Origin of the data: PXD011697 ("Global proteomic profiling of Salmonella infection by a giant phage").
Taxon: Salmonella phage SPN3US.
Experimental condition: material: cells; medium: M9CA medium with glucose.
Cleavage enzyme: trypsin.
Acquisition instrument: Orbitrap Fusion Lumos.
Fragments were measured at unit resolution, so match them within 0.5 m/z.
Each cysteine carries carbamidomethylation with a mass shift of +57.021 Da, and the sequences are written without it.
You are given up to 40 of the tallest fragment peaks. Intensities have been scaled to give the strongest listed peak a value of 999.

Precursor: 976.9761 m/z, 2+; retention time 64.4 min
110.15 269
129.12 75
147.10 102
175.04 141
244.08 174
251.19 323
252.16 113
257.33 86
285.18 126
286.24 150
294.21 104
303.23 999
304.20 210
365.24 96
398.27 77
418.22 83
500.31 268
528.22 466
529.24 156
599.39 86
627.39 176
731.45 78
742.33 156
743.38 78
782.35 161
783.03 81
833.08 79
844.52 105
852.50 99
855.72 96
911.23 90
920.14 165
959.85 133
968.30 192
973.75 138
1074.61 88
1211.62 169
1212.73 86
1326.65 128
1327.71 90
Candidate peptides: {"DQFHVDHTELSLIDQR": "near certain"}
Theoretical neutral mass: 1951.9388 Da | Backbone bonds with an ion: 10 of 15 | Protein's organism: Salmonella phage | Neutral mass: 1951.938 Da
Peak identities:
110.15 269 <Imm-H>
129.12 75 <n/a>
147.10 102 <n/a>
175.04 141 <y1+>
244.08 174 <b2+>
251.19 323 <n/a>
252.16 113 <n/a>
257.33 86 <n/a>
285.18 126 <y2-H2O+>
286.24 150 <y2-NH3+>
294.21 104 <n/a>
303.23 999 <y2+>
304.20 210 <n/a>
365.24 96 <n/a>
398.27 77 <n/a>
418.22 83 <y3+>
500.31 268 <a4+>
528.22 466 <b4+>
529.24 156 <b4+ M+1>
599.39 86 <a5+>
627.39 176 <b5+ or y5-NH3+>
731.45 78 <y6+>
742.33 156 <b6+>
743.38 78 <b6+ M+1>
782.35 161 <n/a>
783.03 81 <n/a>
833.08 79 <n/a>
844.52 105 <y7+>
852.50 99 <n/a>
855.72 96 <y14++>
911.23 90 <n/a>
920.14 165 <n/a>
959.85 133 <n/a>
968.30 192 <prec-H2O++>
973.75 138 <n/a>
1074.61 88 <y9+>
1211.62 169 <y10+>
1212.73 86 <y10+ M+1>
1326.65 128 <y11+>
1327.71 90 <y11+ M+1>